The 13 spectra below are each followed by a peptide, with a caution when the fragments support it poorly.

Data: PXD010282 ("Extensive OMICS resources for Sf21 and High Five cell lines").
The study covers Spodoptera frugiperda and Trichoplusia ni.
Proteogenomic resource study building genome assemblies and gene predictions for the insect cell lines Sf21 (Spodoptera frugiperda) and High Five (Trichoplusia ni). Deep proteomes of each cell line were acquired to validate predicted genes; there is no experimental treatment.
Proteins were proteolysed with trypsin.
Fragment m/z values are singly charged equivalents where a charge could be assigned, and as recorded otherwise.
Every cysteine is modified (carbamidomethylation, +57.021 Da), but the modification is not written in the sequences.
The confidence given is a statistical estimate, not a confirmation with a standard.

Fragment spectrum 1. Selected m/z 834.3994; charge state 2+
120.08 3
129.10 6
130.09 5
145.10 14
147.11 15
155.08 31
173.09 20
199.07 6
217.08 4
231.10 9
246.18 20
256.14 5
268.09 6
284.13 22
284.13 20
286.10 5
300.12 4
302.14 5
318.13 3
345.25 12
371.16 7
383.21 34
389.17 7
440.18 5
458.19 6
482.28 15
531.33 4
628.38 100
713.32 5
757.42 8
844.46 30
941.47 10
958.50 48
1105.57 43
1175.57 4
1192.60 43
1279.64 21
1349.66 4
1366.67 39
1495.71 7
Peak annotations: y1 +K (147.11) | y2 +V (246.18) | y3 +V (345.25) | y4 +W (531.33) | y5 +P (628.38) | y6 +E (757.42) | y7 +S (844.46) | y8 +N (958.50) | y9 +F (1105.57) | y10 +S (1192.60) | y11 +S (1279.64) | y12 +S (1366.67) | y13 +E (1495.71) | b2 +AT (173.09) | b3 +E (302.14) | b4 +S (389.17) | y1-H2O (129.10) | y1-NH3 (130.09) | y8-NH3 (941.47) | y10-NH3 (1175.57) | b2-H2O (155.08) | b3-H2O (284.13) | b4-H2O (371.16) | b5-H2O (458.19) | a2 (145.10) | internal-ES-H2O (199.07) | internal-ES (217.08) | internal-TE (231.10) | internal-TES-H2O (300.12) | internal-TES (318.13) | internal-PWV (383.21) | internal-PWVV (482.28) | imm. F (120.08)
Best match: ATESSSFNSEPWVVK
Conf.: 0.99
Alternative assignments: nothing close
PTMs: none | Cleavages seen: 13 of 14

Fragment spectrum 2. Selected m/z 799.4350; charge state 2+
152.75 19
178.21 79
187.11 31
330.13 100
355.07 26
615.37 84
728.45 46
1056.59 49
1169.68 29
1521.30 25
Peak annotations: y5 (615.37) | y6 +L (728.45) | y9 +DNV (1056.59) | y10 +L (1169.68) | b3 +DVD (330.13) | a2 (187.11)
Best match: DVDVLDNVLPMVLR
Conf.: 0.90
Alternative assignments: nothing close
PTMs: none | Cleavages seen: 5 of 13 | Source protein: ABC-type glutathione-S-conjugate transporter (LOC113497341, A0A7E5VWF1) | Organism: Trichoplusia ni

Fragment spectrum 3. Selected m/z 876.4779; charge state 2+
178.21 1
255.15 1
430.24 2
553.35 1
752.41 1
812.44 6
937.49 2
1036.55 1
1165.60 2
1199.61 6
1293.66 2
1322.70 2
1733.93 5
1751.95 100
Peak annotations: y4 (430.24) | y11 (1199.61) | b5 (553.35) | b12 (1322.70) | y2-NH3 (255.15) | p (1751.95)
Best match: VPTVRPAELMVEASPR
Conf.: 0.60
Alternative assignments: nothing close

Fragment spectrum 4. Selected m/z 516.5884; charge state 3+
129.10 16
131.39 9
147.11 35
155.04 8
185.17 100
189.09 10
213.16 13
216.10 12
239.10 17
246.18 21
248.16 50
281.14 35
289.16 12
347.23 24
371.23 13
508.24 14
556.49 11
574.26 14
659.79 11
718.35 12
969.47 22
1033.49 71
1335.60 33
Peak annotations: y1 +K (147.11) | y2 +V (246.18) | y9²⁺ (574.26) | y11 +ST (1335.60) | b2 +IV (213.16) | y1-H2O (129.10) | y8-CH4SO (969.47) | y11-NH3²⁺ (659.79) | a2 (185.17) | internal-ST (189.09) | internal-TN (216.10)
Best match: IVSTNPYNHM(ox)EVK
Conf.: 0.90
Alternative assignments: nothing close
PTMs: oxidation on M10 | Cleavages seen: 4 of 12 | Source protein: Uncharacterized protein LOC113492469 (LOC113492469, A0A7E5VBQ7) | Organism: Trichoplusia ni

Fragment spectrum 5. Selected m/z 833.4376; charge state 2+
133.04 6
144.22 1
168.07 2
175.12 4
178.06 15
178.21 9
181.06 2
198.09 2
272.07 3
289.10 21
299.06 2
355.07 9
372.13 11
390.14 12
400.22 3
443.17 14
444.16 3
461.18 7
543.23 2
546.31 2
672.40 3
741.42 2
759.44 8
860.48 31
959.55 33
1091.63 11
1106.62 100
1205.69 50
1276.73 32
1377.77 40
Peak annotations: y1 +R (175.12) | y6 (672.40) | y7 +S (759.44) | y8 +T (860.48) | y9 +V (959.55) | y10 +F (1106.62) | y11 +V (1205.69) | y12 +A (1276.73) | y13 +T (1377.77) | b2 +CQ (289.10) | b3 +T (390.14) | b4 +A (461.18) | y3-NH3 (400.22) | y7-H2O (741.42) | b2-NH3 (272.07) | b3-H2O (372.13) | b4-H2O (443.17) | b5-NH3 (543.23) | a1 (133.04)
Best match: CQTAVFVTSLAALER
Conf.: 0.99
Alternative assignments: nothing close
PTMs: only the fixed ones | Cleavages seen: 9 of 14 | Source protein: Probable malonyl-CoA-acyl carrier protein transacylase, mitochondrial (LOC113500975, A0A7E5WAP3) | Organism: Trichoplusia ni

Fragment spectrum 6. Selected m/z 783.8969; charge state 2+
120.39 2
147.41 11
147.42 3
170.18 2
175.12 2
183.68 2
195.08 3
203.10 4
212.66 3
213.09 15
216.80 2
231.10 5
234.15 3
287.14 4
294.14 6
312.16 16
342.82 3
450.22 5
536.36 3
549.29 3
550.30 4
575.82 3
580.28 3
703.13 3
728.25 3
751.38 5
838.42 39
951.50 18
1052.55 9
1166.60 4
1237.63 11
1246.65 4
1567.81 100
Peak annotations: y2 +SK (234.15) | y4 +DT (450.22) | y5 +V (549.29) | y7 +TT (751.38) | y8 +S (838.42) | y9 +I (951.50) | y10 +T (1052.55) | y11 +N (1166.60) | y12 +A (1237.63) | b2 +ET (231.10) | b2-H2O (213.09) | b3-H2O (312.16) | a2 (203.10) | internal-ANT (287.14)
Best match: ETVANTISTTVDTSK
Conf.: 0.99
Alternative assignments: nothing close
PTMs: none | Cleavages seen: 10 of 14 | Source protein: Perilipin-4-like isoform X1 (LOC113502218, A0A7E5WFK9) | Organism: Trichoplusia ni

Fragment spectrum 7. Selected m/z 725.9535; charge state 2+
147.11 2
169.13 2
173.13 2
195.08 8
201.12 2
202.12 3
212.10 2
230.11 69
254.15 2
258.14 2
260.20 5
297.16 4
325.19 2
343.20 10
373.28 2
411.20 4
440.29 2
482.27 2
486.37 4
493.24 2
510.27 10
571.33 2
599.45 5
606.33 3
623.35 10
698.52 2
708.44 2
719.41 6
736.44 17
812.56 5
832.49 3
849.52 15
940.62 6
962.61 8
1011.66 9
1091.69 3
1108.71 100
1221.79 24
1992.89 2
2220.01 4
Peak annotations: y1 +K (147.11) | y2 +L (260.20) | y3 +I (373.28) | y4 +L (486.37) | y5 +L (599.45) | y6 +V (698.52) | y7 +N (812.56) | y8 +Q (940.62) | y9 +A (1011.66) | y10 +P (1108.71) | y11 +L (1221.79) | b2 +TQ (230.11) | b3 +L (343.20) | y10-NH3 (1091.69) | b2-H2O (212.10) | b3-H2O (325.19) | a2 (202.12) | internal-PAQ (297.16) | internal-PAQN (411.20) | internal-NVLL (440.29) | internal-PAQNV (510.27) | internal-PAQNVL (623.35)
Best match: TQLPAQNVLLILK
Conf.: 0.99
Alternative assignments: nothing close
PTMs: none | Cleavages seen: 11 of 12 | Source protein: HEAT repeat-containing protein 3 (LOC113497036, A0A7E5VVC6) | Organism: Trichoplusia ni

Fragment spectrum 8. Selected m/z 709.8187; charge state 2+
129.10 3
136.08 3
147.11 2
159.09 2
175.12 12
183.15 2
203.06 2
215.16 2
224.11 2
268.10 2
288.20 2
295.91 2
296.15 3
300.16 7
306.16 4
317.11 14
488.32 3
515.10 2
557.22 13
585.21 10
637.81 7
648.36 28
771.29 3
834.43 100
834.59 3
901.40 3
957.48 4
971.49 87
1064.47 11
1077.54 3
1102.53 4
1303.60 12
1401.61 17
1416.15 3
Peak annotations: y1 +R (175.12) | y2 +L (288.20) | y4 +TV (488.32) | y5 +C (648.36) | y6 +W (834.43) | y7 +H (971.49) | y8 +M (1102.53) | y10 +SN (1303.60) | b2 +DS (203.06) | b3 +N (317.11) | b5 +MH (585.21) | b6 +W (771.29) | b9-H2O²⁺ (557.22) | imm. W (159.09)
Best match: DSNMHWCTVLR
Conf.: 0.99
Alternative assignments: nothing close
PTMs: only the fixed ones | Cleavages seen: 9 of 10 | Source protein: Uncharacterized protein C05D11.1-like (LOC113501061, A0A7E5WAX2) | Organism: Trichoplusia ni

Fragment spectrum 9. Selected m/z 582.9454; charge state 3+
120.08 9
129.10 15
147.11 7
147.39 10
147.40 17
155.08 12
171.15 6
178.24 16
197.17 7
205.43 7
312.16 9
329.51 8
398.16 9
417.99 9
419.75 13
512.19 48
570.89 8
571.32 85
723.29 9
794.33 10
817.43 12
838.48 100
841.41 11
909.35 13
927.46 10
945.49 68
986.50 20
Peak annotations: y5 (571.32) | y8 +PGL (838.48) | y8²⁺ (419.75) | b4 (512.19) | b6 +PN (723.29) | b7 +A (794.33) | b8 +D (909.35) | internal-PG (155.08)
Best match: HMQDPNADPGLPEGLR
Conf.: 0.90
Alternative assignments: nothing close
PTMs: none | Cleavages seen: 5 of 15 | Source protein: Triple functional domain protein isoform X1 (LOC113504138, A0A7E5WN24) | Organism: Trichoplusia ni

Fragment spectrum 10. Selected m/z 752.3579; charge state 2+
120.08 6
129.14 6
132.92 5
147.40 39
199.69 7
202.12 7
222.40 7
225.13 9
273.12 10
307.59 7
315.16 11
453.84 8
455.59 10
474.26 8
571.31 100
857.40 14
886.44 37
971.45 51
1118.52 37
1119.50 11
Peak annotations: y4 (474.26) | y5 +P (571.31) | y8 +GDN (857.40) | y9 +N (971.45) | y10 +F (1118.52) | b3 +ISN (315.16) | internal-SNA (273.12) | imm. F (120.08)
Best match: ISNAFNGDNPPETK
Conf.: 0.90
Alternative assignments: nothing close
PTMs: none | Cleavages seen: 6 of 13 | Source protein: Pyroglutamyl-peptidase 1-like (LOC113502016, A0A7E5WGB7) | Organism: Trichoplusia ni

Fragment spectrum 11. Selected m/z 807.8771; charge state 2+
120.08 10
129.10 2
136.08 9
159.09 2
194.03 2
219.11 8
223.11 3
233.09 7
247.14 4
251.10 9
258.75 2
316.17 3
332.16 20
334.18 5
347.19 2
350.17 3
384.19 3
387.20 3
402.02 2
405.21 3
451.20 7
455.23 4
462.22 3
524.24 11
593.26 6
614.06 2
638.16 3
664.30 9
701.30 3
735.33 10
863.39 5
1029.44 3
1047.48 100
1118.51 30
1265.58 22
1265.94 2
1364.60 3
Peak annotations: y3 +EAK (347.19) | y4 +D (462.22) | y5 +M (593.26) | y6 +A (664.30) | y7 +A (735.33) | y8 +Q (863.39) | y10 +PS (1047.48) | y10²⁺ (524.24) | y11 +A (1118.51) | y12 +F (1265.58) | b2 +YS (251.10) | b3 +V (350.17) | y1-H2O (129.10) | b2-H2O (233.09) | b3-H2O (332.16) | a2 (223.11) | internal-FA (219.11) | internal-VF (247.14) | internal-FAP (316.17) | internal-SVF (334.18) | internal-APSQ (384.19) | internal-SVFA (405.21) | imm. F (120.08) | imm. Y (136.08)
Best match: YSVFAPSQAAMDEAK
Conf.: 0.99
Alternative assignments: nothing close
PTMs: none | Cleavages seen: 10 of 14 | Source protein: polyribonucleotide nucleotidyltransferase (LOC113504870, A0A7E5WSM3) | Organism: Trichoplusia ni

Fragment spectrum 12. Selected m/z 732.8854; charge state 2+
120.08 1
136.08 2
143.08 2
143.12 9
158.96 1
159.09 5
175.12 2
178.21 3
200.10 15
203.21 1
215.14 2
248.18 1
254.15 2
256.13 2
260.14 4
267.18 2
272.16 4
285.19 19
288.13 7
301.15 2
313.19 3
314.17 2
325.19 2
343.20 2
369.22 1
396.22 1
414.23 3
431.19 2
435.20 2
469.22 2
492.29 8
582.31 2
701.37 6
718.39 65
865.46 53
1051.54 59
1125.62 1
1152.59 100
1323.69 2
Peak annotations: y1 +R (175.12) | y4 +GFI (492.29) | y6 +PE (718.39) | y7 +F (865.46) | y8 +W (1051.54) | y9 +T (1152.59) | b2 +AA (143.08) | b3 +G (200.10) | b4 +I (313.19) | b5 +T (414.23) | y6-NH3 (701.37) | b5-H2O (396.22) | b6-H2O (582.31) | a4 (285.19) | internal-IT (215.14) | internal-GIT-H2O (254.15) | internal-TW-CO (260.14) | internal-GIT (272.16) | internal-TW (288.13) | internal-AGIT (343.20) | internal-FPEG (431.19) | internal-TWF (435.20) | imm. F (120.08) | imm. W (159.09)
Best match: AAGITWFPEGFIR
Conf.: 0.99
Alternative assignments: nothing close
PTMs: none | Cleavages seen: 8 of 12

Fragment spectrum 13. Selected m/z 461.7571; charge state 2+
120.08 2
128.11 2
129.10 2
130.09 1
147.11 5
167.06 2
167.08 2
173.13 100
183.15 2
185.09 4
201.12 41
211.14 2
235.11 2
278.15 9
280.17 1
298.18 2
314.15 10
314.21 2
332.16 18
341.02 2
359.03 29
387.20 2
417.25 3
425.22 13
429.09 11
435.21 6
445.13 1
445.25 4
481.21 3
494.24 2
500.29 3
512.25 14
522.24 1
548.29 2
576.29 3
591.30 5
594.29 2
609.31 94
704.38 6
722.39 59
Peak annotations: y1 +K (147.11) | y2 +M (278.15) | y3 +F (425.22) | y4 +S (512.25) | y5 +P (609.31) | y6 +L (722.39) | b2 +SI (201.12) | b3 +L (314.21) | y1-H2O (129.10) | y1-NH3 (130.09) | y4-H2O (494.24) | y5-H2O (591.30) | y6-H2O (704.38) | a2 (173.13) | internal-PS-H2O (167.08) | internal-LP-CO (183.15) | internal-PS (185.09) | internal-LP (211.14) | internal-SF (235.11) | internal-LPS-H2O (280.17) | internal-LPS (298.18) | internal-PSF-H2O (314.15) | internal-PSF (332.16) | internal-LPSF (445.25) | imm. F (120.08)
Best match: SILPSFMK
Conf.: 0.99
Alternative assignments: nothing close
PTMs: none | Cleavages seen: 6 of 7